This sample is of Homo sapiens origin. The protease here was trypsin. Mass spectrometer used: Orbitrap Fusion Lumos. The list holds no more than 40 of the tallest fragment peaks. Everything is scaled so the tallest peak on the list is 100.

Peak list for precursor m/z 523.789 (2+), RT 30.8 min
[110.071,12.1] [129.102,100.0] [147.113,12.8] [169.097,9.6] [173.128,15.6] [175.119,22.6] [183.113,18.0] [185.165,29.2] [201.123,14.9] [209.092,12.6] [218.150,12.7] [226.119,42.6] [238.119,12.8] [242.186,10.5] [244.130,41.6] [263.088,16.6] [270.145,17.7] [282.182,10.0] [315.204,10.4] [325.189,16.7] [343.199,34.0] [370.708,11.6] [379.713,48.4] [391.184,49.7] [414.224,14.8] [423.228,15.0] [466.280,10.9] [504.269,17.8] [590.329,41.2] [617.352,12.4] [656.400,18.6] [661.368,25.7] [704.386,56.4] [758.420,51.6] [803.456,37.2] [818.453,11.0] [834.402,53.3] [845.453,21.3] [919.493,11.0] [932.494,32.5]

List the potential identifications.
DKVSLIKDE
Estimated confidence: very high

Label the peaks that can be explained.
226.12  b2-H2O
244.13  b2
263.09  y2
315.20  a3
325.19  b3-H2O
343.20  b3
391.18  y3
466.28  y8(2+)
504.27  y4
617.35  y5
656.40  b6
704.39  y6
803.46  y7

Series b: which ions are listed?
b2, b3 and b6.

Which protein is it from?
Syntaxin-binding protein 3 (STXBP3, O00186), residues 584 to 592.

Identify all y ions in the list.
y2, y3, y4, y5, y6, y7 and y8.